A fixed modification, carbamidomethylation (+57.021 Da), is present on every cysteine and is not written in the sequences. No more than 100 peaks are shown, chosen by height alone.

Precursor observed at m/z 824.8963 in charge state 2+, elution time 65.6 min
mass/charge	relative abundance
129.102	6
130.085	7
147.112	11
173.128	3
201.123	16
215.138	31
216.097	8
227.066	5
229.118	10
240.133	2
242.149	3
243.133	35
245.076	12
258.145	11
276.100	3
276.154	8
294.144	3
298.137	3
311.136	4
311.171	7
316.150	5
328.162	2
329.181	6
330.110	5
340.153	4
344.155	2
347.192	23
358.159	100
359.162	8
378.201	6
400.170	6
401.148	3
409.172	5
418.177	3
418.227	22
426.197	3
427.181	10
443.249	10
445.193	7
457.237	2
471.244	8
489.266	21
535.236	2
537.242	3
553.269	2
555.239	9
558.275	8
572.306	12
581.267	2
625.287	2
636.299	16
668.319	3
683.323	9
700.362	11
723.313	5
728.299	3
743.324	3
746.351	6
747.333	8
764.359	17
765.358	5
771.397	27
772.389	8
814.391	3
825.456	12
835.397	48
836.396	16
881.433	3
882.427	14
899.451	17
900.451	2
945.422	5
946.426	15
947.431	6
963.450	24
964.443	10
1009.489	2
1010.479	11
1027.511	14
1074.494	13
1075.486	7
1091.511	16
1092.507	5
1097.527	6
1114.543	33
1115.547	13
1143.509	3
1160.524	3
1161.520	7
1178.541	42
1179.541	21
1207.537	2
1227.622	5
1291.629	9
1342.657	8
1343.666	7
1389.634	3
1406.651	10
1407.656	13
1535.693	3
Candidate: IEDLSQQAQM(ox)AAAEK (prob. 0.99)
Monoisotopic mass: 1647.7774 Da
Bonds covered: 14 of 14
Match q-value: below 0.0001
Source protein: EGD2 (MEDL_24135, A0A8S3RTF5)
Measured neutral mass: 1647.778 Da
Order not shown by the fragments: none
What each peak is: 129.102 is y1-H2O, 130.085 is y1-NH3, 147.112 is y1, 173.128 is internal LS-CO, 201.123 is internal LS, 215.138 is a2, 216.097 is internal SQ, 227.066 is internal ED-H2O, 229.118 is internal DL, 243.133 is b2, 245.076 is internal ED, 258.145 is y2-H2O, 276.100 is internal QM(ox), 276.154 is y2, 298.137 is internal DLS-H2O, 316.150 is internal DLS, 328.162 is internal QQA, 329.181 is y3-H2O, 340.153 is b3-H2O, 344.155 is internal SQQ, 347.192 is y3, 358.159 is b3, 359.162 is b3+i, 418.177 is internal AQM(ox)A, 418.227 is y4, 443.249 is a4, 445.193 is internal EDLS, 457.237 is internal LSQQ, 471.244 is b4, 489.266 is y5, 558.275 is b5, 581.267 is y11-NH3(2+), 636.299 is y6, 668.319 is b6-H2O, 700.362 is y7-CH4SO, 746.351 is y7-H2O, 747.333 is y7-NH3, 764.359 is y7, 765.358 is y7+i, 771.397 is y8-CH4SO, 814.391 is b7, 835.397 is y8, 836.396 is y8+i, 899.451 is y9-CH4SO, 900.451 is y9-CH4SO+i, 946.426 is y9-NH3, 947.431 is y9-NH3+i, 963.450 is y9, 1027.511 is y10-CH4SO, 1074.494 is y10-NH3, 1091.511 is y10, 1092.507 is y10+i, 1114.543 is y11-CH4SO, 1115.547 is y11-CH4SO+i, 1160.524 is b10, 1161.520 is y11-NH3, 1178.541 is y11, 1179.541 is y11+i, 1227.622 is y12-CH4SO, 1291.629 is y12, 1342.657 is y13-CH4SO, 1343.666 is y13-CH4SO+i, 1389.634 is y13-NH3, 1406.651 is y13, 1407.656 is y13+i, 1535.693 is y14

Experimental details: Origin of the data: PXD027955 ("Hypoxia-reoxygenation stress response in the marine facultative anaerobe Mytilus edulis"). Sample from Mytilus edulis. The sample: material: digestive gland mitochondria; extract: phosphoprotein enrichment; treatment: normoxic control. Protease used: trypsin. The peptides were measured on Q Exactive.